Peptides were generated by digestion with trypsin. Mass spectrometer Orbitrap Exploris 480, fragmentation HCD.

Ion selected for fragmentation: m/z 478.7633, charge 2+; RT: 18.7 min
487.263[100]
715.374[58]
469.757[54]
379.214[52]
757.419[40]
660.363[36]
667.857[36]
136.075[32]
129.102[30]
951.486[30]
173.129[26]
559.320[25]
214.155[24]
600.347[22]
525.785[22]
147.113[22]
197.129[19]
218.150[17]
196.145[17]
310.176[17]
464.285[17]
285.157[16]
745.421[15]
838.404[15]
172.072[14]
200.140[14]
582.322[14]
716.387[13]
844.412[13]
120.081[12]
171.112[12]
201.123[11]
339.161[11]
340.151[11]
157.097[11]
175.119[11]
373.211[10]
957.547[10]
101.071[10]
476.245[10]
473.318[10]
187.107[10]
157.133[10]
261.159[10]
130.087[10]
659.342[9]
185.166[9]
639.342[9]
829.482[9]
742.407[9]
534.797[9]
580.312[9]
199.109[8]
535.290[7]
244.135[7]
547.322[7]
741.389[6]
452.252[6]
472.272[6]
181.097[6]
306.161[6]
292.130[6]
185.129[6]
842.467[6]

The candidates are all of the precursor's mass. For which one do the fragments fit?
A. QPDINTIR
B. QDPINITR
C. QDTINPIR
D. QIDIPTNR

Choice D (QIDIPTNR).

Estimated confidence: 99%
Ion assignments: a(1)+ 101.071 | y(1)+ 175.119 | a(2)+ 214.155 | y(4)++ 244.135 | b(3)-NH3+ 340.151 | b(4)-H2O+ 452.252 | prec-H2O++ 469.757 | y(4)+ 487.263 | y(5)+ 600.347 | y(6)+ 715.374